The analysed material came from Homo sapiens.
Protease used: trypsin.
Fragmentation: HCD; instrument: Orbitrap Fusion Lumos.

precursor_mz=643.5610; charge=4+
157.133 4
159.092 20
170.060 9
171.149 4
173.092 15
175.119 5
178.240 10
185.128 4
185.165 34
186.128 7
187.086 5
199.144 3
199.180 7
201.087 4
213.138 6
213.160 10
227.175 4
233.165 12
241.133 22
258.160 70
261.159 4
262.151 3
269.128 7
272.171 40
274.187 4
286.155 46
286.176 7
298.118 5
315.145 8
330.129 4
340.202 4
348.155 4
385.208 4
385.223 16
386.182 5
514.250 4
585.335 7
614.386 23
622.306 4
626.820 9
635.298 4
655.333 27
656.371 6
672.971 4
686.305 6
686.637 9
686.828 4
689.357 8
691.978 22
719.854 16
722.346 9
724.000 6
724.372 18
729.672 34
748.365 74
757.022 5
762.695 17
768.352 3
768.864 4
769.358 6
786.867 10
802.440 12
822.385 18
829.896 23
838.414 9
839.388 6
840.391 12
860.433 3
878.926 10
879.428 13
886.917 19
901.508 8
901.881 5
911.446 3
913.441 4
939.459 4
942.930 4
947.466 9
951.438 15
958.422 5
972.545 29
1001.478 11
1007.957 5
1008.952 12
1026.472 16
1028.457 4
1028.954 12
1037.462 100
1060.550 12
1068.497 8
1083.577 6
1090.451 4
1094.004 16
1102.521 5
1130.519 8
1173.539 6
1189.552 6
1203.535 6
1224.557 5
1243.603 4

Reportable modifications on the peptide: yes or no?
None to report.

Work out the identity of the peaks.
175.119 -> y1; 272.171 -> y2; 585.335 -> y5; 656.371 -> y6; 626.820 -> y11++; 655.333 -> y12++; 719.854 -> y13++; 748.365 -> y14++; 829.896 -> y15++; 886.917 -> y16++; 951.438 -> y17++; 1008.952 -> y18++; 672.971 -> y18+++; 1037.462 -> y19++; 691.978 -> y19+++; 1094.004 -> y20++; 729.672 -> y20+++; 762.695 -> y21+++; 286.155 -> b2; 385.223 -> b3; 913.441 -> b8; 958.422 -> b17++; 942.930 -> y17-NH3++; 1028.457 -> y19-H2O++; 1028.954 -> y19-NH3++; 258.160 -> a2; 157.133 -> int(AL-CO); 171.149 -> int(VV-CO); 185.128 -> int(AL); 185.165 -> int(VI-CO); 199.144 -> int(VV); 213.160 -> int(VI); 385.208 -> int(VIGD); 159.092 -> imm. W

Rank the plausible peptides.
WVVIGDENYGEGSSREHAALEPR, very high, 99%

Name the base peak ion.
m/z 1037.462, ion y19++, the last 19 residues (GDENYGEGSSREHAALEPR), charge 2+.